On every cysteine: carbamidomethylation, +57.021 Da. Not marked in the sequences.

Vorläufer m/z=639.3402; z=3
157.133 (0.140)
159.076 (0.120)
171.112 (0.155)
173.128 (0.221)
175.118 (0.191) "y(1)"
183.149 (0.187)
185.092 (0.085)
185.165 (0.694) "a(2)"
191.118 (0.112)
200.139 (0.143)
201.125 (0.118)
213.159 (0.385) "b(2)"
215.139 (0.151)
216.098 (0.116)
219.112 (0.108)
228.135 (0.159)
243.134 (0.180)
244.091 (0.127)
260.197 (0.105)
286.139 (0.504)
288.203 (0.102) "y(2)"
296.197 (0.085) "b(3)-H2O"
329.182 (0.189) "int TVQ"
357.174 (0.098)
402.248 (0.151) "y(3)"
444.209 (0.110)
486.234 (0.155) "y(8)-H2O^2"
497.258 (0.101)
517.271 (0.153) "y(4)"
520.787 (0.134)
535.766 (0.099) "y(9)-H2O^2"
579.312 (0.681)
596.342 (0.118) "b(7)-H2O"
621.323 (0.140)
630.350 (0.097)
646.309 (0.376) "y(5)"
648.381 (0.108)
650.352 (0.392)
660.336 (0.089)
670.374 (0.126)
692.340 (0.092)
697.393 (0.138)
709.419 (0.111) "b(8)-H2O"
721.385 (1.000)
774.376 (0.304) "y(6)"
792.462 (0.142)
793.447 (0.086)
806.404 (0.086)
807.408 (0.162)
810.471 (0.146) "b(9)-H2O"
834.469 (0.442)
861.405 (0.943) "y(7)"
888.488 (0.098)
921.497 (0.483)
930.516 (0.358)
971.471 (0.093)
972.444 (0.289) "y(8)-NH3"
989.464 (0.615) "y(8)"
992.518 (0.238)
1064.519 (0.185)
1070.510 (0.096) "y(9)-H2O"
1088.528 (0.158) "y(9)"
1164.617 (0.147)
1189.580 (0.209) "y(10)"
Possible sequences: {"VLTGTAALTVQSQEDNLR": "confident, 99%"}
Calculated mass: 1915.0011 Da
Mass error: -1.2 ppm
Share of listed intensity explained: 39%
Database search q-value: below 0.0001
Measured neutral mass: 1914.999 Da

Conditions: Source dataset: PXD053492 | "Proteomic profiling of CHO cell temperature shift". Material from Cricetulus griseus was analysed. The sample: strain: CHO-K1 (monoclonal antibody producing); material: cells; medium: SFM-II; treatment: 37 °C (no shift). Peptides were produced with trypsin as the protease. The mass spectrometer used was Orbitrap Eclipse, with HCD as the fragmentation method.